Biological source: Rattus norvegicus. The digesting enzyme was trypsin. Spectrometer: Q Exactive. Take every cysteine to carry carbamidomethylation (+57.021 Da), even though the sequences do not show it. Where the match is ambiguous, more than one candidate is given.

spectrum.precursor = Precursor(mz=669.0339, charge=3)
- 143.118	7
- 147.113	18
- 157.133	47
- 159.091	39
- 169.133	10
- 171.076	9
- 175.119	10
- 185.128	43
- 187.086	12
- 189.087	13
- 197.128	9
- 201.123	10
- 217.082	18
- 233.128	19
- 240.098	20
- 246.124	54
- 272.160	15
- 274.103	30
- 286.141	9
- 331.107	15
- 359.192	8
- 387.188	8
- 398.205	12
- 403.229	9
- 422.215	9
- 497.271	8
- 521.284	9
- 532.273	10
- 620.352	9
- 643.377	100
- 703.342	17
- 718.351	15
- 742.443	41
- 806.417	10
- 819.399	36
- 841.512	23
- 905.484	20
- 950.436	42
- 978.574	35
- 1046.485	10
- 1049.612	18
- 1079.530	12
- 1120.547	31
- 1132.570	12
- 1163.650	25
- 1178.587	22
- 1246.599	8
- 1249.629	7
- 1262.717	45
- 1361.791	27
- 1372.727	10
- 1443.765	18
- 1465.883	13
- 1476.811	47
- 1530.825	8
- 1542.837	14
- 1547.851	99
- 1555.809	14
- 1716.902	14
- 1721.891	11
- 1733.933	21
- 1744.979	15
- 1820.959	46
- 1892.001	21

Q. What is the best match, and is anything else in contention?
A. IASWADVVNAHVVPGSGVVK (99%)

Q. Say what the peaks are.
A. 147.113 (y1), 643.377 (y7), 742.443 (y8), 841.512 (y9), 978.574 (y10), 1049.612 (y11), 1163.650 (y12), 1262.717 (y13), 1361.791 (y14), 1476.811 (y15), 1547.851 (y16), 1733.933 (y17), 1820.959 (y18), 1892.001 (y19), 185.128 (b2), 272.160 (b3), 1530.825 (y16-NH3), 1716.902 (y17-NH3), 157.133 (a2), 169.133 (internal-VP-CO), 197.128 (internal-VP), 286.141 (internal-ADV), 398.205 (internal-PGSGV), 422.215 (internal-VNAH), 497.271 (internal-PGSGVV), 159.091 (Imm-W)
Likely co-fragmented peptide: SEGLMTWELDR, 2+, precursor 668.81. Ions: 175.119 (y1), 217.082 (b2), 274.103 (b3), 387.188 (b4), 403.229 (y3), 532.273 (y4), 718.351 (y5), 819.399 (y6), 950.436 (y7), 1120.547 (y9)